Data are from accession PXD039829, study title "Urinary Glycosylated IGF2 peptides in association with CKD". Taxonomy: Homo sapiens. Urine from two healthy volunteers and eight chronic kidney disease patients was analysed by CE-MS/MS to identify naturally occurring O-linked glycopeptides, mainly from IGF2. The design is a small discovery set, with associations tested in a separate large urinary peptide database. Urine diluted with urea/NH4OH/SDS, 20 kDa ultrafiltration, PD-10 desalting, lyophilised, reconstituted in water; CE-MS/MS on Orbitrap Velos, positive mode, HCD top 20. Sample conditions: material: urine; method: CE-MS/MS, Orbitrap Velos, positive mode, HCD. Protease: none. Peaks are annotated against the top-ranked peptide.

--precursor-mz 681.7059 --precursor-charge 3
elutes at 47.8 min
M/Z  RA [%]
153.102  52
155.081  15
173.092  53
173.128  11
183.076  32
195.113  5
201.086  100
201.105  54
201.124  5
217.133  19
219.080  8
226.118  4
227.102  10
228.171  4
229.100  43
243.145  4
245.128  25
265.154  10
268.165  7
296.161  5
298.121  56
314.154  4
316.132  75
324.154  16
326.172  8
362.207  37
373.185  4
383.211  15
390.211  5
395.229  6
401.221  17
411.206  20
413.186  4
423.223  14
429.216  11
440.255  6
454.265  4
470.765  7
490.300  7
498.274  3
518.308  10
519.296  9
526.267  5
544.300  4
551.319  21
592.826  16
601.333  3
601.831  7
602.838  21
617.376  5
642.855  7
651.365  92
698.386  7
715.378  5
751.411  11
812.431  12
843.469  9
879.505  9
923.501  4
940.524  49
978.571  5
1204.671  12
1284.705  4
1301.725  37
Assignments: 265.154 = y2; 362.207 = y3; 490.300 = y4; 751.411 = y6; 879.505 = y7; 440.255 = y7^2; 978.571 = y8; 1204.671 = y10; 602.838 = y10^2; 1301.725 = y11; 651.365 = y11^2; 201.086 = b2; 1284.705 = y11-NH3; 642.855 = y11-NH3^2; 183.076 = b2-H2O; 296.161 = b3-H2O; 173.092 = a2; 298.121 = int(PMS-H2O); 316.132 = int(PMS); 324.154 = int(PPE); 326.172 = int(PEV); 390.211 = int(KFN); 395.229 = int(SIPP); 423.223 = int(PPEV); 429.216 = int(IPMS); 454.265 = int(PEVK); 518.308 = int(KFNK); 526.267 = int(PMSIP); 551.319 = int(PPEVK); 601.333 = int(PEVKF); 698.386 = int(PPEVKF); 715.378 = int(PEVKFN)
Top candidate: EAIPMSIPPEVKFNKPFV (0.99)
Calculated monoisotopic mass: 2042.0911 Da
Error: +2.3 ppm
Explained intensity: 60%
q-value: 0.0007
Protein: Alpha-1-antitrypsin (SERPINA1, P01009)
Species: Homo sapiens
Order not fixed by the main ion series: E1-A2, I3-I7, P9-E10, F13-N14, F17-V18